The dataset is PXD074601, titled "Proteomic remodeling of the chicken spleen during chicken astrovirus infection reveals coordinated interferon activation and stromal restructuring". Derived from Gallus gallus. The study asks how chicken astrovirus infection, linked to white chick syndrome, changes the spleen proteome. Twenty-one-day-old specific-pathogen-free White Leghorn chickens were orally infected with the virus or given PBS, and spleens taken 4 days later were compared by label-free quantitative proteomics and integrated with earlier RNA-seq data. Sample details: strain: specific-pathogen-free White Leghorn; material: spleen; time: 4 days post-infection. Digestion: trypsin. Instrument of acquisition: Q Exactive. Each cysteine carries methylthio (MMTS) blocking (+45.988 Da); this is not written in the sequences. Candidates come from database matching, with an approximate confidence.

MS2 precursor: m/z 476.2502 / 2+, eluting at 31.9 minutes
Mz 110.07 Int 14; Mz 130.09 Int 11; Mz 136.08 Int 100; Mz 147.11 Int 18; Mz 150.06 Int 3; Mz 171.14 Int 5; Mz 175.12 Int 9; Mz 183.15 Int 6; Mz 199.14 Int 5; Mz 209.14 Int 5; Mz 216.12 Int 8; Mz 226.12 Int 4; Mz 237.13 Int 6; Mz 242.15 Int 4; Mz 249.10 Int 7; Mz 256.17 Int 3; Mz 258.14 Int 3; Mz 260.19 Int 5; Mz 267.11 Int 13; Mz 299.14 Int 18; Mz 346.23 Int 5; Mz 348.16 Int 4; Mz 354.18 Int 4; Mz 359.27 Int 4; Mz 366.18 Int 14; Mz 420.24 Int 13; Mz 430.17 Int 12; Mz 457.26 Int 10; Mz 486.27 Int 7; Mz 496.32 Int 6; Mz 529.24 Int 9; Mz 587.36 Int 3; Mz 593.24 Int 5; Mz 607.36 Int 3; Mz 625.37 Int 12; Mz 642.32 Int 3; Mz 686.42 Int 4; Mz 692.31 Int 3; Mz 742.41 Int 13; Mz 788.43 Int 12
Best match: YYEHVIK, 99%
Elemental formula: C46H66N10O12
Monoisotopic mass: 950.4862 Da
Precursor error: -0.3 ppm
Intensity explained: 67%
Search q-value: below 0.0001
Order taken from the database: I6-K7
Peak labels: y2 (260.19), y3 (359.27), y4 (496.32), y5 (625.37), y6 (788.43), b4 (593.24), b5 (692.31), y1-NH3 (130.09), y5-H2O (607.36), a2 (299.14), internal HV-CO (209.14), internal HV (237.13), internal EH-H2O (249.10), internal EH (267.11), internal EHV-H2O (348.16), internal EHV (366.18), internal YEH (430.17), internal YEHV (529.24), immonium H (110.07), immonium Y (136.08)